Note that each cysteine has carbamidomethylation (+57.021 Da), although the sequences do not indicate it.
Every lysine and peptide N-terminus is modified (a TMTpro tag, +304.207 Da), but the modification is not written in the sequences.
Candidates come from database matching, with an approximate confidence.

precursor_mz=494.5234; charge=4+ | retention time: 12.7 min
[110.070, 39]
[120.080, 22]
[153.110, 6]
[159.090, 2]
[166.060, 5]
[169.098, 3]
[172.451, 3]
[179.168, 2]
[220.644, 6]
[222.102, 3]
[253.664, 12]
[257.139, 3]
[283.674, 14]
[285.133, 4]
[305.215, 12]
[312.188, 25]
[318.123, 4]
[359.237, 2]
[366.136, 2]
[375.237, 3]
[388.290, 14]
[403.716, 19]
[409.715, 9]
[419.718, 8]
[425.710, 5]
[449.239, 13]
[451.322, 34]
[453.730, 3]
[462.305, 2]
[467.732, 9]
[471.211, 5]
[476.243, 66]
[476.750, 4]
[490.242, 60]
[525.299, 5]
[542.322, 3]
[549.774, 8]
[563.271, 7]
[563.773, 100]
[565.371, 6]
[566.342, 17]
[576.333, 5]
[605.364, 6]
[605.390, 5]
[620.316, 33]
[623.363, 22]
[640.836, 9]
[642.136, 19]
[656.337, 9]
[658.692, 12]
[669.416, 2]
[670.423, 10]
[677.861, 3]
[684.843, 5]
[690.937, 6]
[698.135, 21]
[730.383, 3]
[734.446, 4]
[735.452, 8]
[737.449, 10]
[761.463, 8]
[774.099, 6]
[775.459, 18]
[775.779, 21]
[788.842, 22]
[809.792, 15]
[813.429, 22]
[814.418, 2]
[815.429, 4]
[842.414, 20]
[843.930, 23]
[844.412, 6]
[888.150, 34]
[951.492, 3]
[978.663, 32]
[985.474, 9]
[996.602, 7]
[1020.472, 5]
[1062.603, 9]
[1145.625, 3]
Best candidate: YGMWHFLLGDK
Estimated confidence: high, 99%
Molecular formula: C82[13C]14H141N17[15N]4O21S
Monoisotopic mass: 1974.0683 Da
Precursor error: -1.9 ppm
Matched intensity: 43%
Bonds covered: 9 of 10
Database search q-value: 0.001
Species: Homo sapiens
Stretches of unproven order: Y1-G2
Fragment assignments:
b6(2+): 563.773
b5(2+): 490.242
Imm-H: 110.070
y1: 451.322
b7(2+): 620.316
y3(2+): 312.188
Imm-F: 120.080
y3: 623.363
b4: 842.414
y2: 566.342
y2(2+): 283.674
tag ion: 305.215
b3: 656.337
y6: 996.602
y3-H2O: 605.364
WHF internal: 471.211
b2: 525.299
MW internal: 318.123
HF internal: 285.133
HF-CO internal: 257.139
Imm-W: 159.090
a4: 814.418

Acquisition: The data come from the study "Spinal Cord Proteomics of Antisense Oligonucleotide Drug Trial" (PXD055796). The sample originates from Homo sapiens. Sample details: run type: fraction series; material: spinal cord tissue; extract: high-pH reversed-phase peptide fraction; fraction: 43. Enzyme: trypsin. The fragmentation method was HCD, and the measurements were made on Orbitrap Astral.